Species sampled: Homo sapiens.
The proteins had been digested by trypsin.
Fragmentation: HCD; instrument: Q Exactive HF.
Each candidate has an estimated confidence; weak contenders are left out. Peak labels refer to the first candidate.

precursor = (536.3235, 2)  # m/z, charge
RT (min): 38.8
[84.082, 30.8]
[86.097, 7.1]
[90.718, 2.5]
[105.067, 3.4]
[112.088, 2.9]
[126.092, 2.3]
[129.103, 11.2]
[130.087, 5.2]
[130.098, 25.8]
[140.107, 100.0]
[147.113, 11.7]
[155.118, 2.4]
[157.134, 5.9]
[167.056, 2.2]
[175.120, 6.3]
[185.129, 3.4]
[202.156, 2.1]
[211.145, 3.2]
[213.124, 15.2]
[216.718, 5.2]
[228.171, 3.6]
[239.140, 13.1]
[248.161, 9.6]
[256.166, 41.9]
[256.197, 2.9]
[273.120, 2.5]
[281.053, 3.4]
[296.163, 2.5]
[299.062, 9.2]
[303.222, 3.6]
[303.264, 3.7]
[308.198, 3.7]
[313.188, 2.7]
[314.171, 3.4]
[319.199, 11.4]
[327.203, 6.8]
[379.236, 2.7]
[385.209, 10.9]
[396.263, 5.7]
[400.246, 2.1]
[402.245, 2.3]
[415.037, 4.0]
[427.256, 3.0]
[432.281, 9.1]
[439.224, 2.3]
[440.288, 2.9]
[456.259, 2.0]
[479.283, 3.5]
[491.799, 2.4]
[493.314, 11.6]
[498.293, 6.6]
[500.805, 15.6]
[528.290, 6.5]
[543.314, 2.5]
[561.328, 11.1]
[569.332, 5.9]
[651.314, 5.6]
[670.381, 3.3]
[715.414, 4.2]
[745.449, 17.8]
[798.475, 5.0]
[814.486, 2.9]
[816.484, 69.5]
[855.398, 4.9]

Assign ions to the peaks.
147.113 -> y1+ +K; 248.161 -> y2+ +T; 319.199 -> y3+ +A; 432.281 -> y4+ +L; 561.328 -> y5+ +E; 745.449 -> y6+ +K[Propionyl]; 816.484 -> y7+ +A; 500.805 -> y8++ +K[Propionyl]; 256.166 -> b2+ +AK[Propionyl]; 327.203 -> b3+ +A; 129.103 -> y1-H2O+; 130.087 -> y1-NH3+; 543.314 -> y5-H2O+; 798.475 -> y7-H2O+; 491.799 -> y8-H2O++; 239.140 -> b2-NH3+; 493.314 -> b4-H2O+; 228.171 -> a2+; 157.134 -> LA-CO internal; 185.129 -> LA internal; 296.163 -> K[Propionyl]E-H2O internal; 314.171 -> K[Propionyl]E internal; 385.209 -> AK[Propionyl]E internal; 427.256 -> K[Propionyl]EL internal; 440.288 -> K[Propionyl]AK[Propionyl] internal; 498.293 -> AK[Propionyl]EL internal; 569.332 -> K[Propionyl]AK[Propionyl]E internal; 84.082 -> Imm-K-NH3; 86.097 -> Imm-L/I

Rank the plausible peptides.
AK[Propionyl]AK[Propionyl]ELATK
Confidence: 0.90
Close rivals: none

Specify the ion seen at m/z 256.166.
The signal at m/z 256.166 corresponds to b2+, namely the first 2 residues (AK), charge 1+.